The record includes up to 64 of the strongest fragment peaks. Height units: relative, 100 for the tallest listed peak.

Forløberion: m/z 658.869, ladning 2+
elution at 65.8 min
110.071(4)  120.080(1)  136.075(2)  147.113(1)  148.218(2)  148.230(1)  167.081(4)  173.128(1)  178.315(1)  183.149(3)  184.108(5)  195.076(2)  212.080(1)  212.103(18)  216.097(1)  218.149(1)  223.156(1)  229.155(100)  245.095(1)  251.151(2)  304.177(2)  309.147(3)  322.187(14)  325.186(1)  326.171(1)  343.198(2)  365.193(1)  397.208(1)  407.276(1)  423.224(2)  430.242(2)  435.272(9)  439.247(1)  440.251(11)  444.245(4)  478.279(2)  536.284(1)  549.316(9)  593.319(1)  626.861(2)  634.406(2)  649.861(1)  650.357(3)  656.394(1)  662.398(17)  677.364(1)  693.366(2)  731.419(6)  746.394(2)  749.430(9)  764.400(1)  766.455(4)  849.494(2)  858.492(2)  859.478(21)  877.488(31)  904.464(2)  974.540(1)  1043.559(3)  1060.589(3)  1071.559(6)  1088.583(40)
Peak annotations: [(110.07, "imm H"), (184.11, "internal PN-CO"), (212.10, "internal PN"), (216.10, "internal SQ"), (223.16, "internal IH-CO"), (229.16, "y2"), (251.15, "internal IH"), (304.18, "b3-H2O"), (322.19, "b3"), (325.19, "y3-H2O"), (326.17, "y3-NH3"), (343.20, "y3"), (365.19, "internal HIN"), (407.28, "a4"), (423.22, "y4-NH3"), (430.24, "b8-H2O++"), (435.27, "b4"), (439.25, "b8++"), (440.25, "y4"), (478.28, "internal IHIN"), (536.28, "b10-NH3++"), (549.32, "b5"), (593.32, "b11++"), (634.41, "a6"), (649.86, "prec-H2O++"), (650.36, "prec-NH3++"), (662.40, "b6"), (731.42, "b7-H2O"), (749.43, "b7"), (849.49, "a8"), (859.48, "b8-H2O"), (877.49, "b8"), (974.54, "b9"), (1060.59, "a10"), (1071.56, "b10-NH3"), (1088.58, "b10")]
Match: AIHINLSQPNPI, 0.50; AIHINLSQPNPL, 0.50
These differ only by I and L, which have the same mass.
Neutral mass: 1315.723 Da

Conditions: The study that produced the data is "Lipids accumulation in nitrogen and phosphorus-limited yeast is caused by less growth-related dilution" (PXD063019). The study covers Yarrowia lipolytica and Rhodotorula toruloides. The sample was digested using trypsin. Fragmentation used: HCD.